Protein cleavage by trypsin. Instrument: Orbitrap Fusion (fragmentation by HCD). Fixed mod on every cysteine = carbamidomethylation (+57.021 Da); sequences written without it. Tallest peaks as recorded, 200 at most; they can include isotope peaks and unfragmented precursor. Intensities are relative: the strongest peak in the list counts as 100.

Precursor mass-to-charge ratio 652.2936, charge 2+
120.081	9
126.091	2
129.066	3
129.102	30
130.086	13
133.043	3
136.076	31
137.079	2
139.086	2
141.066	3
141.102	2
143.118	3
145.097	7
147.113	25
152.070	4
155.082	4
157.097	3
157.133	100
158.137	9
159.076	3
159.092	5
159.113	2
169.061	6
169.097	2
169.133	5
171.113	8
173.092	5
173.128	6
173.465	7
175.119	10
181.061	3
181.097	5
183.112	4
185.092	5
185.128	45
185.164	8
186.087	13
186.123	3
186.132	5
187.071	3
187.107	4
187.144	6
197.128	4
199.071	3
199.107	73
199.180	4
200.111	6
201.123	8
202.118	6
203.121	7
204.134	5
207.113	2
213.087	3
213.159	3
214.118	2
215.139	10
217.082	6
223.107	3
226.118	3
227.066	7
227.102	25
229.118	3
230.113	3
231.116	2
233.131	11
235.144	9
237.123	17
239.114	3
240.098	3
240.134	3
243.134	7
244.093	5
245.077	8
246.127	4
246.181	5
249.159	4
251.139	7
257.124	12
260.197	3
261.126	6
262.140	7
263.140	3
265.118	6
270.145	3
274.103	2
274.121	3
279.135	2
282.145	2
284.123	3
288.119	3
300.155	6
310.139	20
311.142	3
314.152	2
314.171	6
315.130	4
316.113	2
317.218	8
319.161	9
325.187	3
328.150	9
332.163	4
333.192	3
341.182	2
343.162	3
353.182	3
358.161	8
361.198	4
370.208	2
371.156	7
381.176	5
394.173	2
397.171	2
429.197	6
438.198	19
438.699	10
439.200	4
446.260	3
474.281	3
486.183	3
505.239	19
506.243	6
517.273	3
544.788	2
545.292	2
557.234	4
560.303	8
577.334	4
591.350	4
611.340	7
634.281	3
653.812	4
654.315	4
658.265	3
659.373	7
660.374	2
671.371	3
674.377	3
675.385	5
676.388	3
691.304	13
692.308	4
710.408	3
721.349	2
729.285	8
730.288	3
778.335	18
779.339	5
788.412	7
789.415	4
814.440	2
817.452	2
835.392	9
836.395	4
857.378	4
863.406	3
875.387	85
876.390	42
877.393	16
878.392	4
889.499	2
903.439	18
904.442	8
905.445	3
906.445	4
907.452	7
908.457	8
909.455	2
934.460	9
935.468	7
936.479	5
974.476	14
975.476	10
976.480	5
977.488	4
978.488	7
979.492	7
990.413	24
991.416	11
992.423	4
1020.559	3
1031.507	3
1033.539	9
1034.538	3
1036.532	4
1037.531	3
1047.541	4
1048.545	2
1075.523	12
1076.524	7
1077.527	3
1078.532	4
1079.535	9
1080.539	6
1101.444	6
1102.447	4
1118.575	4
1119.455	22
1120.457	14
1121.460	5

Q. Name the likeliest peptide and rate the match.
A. ALEDPSGEWGDK [0.99]

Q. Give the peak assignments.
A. y1 = 147.113 | y2 = 262.140 | y3 = 319.161 | y4 = 505.239 | y5 = 634.281 | y6 = 691.304 | y7 = 778.335 | y8 = 875.387 | y8^2 = 438.198 | y9 = 990.413 | y10 = 1119.455 | b2 = 185.128 | b3 = 314.171 | b4 = 429.197 | y1-18 = 129.102 | y1-17 = 130.086 | y8-18 = 857.378 | y10-18 = 1101.444 | a2 = 157.133 | internal-SGE = 274.103 | internal-LED = 358.161 | internal-PSGE = 371.156 | internal-PSGEW = 557.234 | immonium W = 159.092 | a2 13C = 158.137 | y2 13C = 263.140 | y8^2 13C = 438.699 | y8^2 13C2 = 439.200 | y4 13C = 506.243 | y6 13C = 692.308 | y7 13C = 779.339 | y8 13C = 876.390 | y8 13C2 = 877.393 | y8 13C3 = 878.392 | y9 13C = 991.416 | y9 13C2 = 992.423 | y10-18 13C = 1102.447 | y10 13C = 1120.457 | y10 13C2 = 1121.460

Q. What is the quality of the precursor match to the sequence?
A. Taking 652.2937 as the calculated m/z, the error equals -0.1 ppm.

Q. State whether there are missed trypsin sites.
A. The peptide contains none.

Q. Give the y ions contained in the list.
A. y1, y2, y3, y4, y5, y6, y7, y8, y9 and y10.

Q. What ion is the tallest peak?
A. At m/z 157.133: a2, corresponding to the first 2 residues (AL), charge 1+, minus CO.